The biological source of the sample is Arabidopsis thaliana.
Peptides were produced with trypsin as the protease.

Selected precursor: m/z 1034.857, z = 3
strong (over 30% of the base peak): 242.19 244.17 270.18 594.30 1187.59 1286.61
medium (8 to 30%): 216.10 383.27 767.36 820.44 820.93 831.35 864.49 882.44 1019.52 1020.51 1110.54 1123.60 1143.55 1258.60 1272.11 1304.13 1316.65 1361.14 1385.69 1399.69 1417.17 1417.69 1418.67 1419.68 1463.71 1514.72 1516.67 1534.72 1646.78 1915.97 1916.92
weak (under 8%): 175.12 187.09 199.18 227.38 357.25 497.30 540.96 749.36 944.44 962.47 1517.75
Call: [Carbamidomethyl]-VIINPNRPSTQTNFFEPAAM[Oxidation]ESIDIPK 35%; else none of these 65%
Annotated peaks: {"216.10": "internal TN", "242.19": "a2", "244.17": "y2", "270.18": "b2", "357.25": "y3", "383.27": "b3", "497.30": "b4", "594.30": "y11^2", "820.44": "b14^2", "864.49": "b7", "1019.52": "y9", "1123.60": "y11-CH4SO", "1187.59": "y11", "1316.65": "y12", "1417.17": "y25^2", "1463.71": "y13", "1915.97": "b16"}